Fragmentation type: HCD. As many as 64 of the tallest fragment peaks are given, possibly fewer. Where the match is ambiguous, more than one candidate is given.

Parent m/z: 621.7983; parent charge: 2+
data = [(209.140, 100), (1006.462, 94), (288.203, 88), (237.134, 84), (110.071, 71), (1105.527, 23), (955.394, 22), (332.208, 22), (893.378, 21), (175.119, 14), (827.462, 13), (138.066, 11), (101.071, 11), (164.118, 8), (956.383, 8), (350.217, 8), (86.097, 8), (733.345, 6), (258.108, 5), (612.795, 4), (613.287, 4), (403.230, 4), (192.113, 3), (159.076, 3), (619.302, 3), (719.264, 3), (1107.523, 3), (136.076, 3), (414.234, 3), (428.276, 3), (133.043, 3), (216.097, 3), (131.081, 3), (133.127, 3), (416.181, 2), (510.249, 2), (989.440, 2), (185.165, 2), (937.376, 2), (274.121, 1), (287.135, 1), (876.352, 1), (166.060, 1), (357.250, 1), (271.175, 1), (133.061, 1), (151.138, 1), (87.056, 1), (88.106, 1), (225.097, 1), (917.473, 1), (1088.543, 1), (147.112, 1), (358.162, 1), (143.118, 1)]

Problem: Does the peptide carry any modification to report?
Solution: Yes, the following: carbamidomethylation on C4.

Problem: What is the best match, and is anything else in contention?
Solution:
1) HVLC[+57.0215]NSEDIR - 99%

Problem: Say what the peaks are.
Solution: Imm-L/I = 86.097, Imm-N = 87.056, Imm-H = 110.071, Imm-C(cam) = 133.043, y1 = 175.119, a2 = 209.140, b2 = 237.134, y2-NH3 = 271.175, int(LC[+57.0215]) = 274.121, y2 = 288.203, b3-H2O = 332.208, b3 = 350.217, int(EDI) = 358.162, y3 = 403.230, b4 = 510.249, precursor-H2O(2+) = 612.795, precursor-NH3(2+) = 613.287, y5 = 619.302, y6 = 733.345, y7-NH3 = 876.352, y7 = 893.378, b8-H2O = 937.376, b8 = 955.394, y8-NH3 = 989.440, y8 = 1006.462, y9 = 1105.527